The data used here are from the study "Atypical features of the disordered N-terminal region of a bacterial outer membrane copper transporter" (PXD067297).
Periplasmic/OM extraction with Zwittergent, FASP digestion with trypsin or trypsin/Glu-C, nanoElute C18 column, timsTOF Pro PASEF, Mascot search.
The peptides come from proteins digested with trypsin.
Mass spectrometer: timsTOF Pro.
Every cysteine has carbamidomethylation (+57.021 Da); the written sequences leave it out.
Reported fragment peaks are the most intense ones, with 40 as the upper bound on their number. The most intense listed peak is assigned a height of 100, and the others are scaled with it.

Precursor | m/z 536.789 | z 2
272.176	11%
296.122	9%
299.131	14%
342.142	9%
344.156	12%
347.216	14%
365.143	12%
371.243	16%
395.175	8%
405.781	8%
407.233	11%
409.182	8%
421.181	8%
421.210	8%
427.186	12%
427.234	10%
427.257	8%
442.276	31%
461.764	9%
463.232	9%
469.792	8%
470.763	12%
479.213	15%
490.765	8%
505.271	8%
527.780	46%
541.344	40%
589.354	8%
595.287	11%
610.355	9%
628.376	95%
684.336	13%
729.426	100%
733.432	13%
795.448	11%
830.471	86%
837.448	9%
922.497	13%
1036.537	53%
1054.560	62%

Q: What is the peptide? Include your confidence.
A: GGQTTSVAVRP (very strong)

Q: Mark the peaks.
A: {"b4": 344.156, "y3": 371.243, "y4": 442.276, "y9-H2O++": 470.763, "precursor-H2O++": 527.780, "y5": 541.344, "y6": 628.376, "b8-H2O": 684.336, "y7": 729.426, "y8": 830.471}

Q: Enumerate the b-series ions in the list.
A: b4.